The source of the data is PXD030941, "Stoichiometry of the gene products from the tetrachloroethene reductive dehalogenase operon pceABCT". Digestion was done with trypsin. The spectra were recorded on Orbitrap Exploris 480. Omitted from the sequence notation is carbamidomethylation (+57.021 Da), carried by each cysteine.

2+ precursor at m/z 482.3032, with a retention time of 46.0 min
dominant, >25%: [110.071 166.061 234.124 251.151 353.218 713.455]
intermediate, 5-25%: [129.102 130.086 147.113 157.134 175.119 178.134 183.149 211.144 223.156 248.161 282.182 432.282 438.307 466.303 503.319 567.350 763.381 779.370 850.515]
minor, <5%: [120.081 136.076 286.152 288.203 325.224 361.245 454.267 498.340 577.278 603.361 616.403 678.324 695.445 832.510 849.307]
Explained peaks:
| m/z | ion |
|---|---|
| 147.113 | y(1)+ |
| 248.161 | y(2)+ |
| 361.245 | y(3)+ |
| 432.282 | y(4)+ |
| 503.319 | y(5)+ |
| 616.403 | y(6)+ |
| 713.455 | y(7)+ |
| 850.515 | y(8)+ |
| 251.151 | b(2)+ |
| 603.361 | b(6)+ |
| 129.102 | y(1)-H2O+ |
| 130.086 | y(1)-NH3+ |
| 695.445 | y(7)-H2O+ |
| 832.510 | y(8)-H2O+ |
| 223.156 | a(2)+ |
| 183.149 | int PI-CO |
| 211.144 | int PI |
| 282.182 | int PIA |
| 353.218 | int PIAA |
| 466.303 | int PIAAI |
| 567.350 | int PIAAIT |
| 110.071 | imm. H |
Assignment: IHPIAAITK, probability 0.99
Modified residues: none
Chemical formula: C45H78N12O11
Precursor error: +0.6 ppm
Share of listed intensity explained: 70%
Neutral mass: 962.592 Da
Residues the ladder does not order: none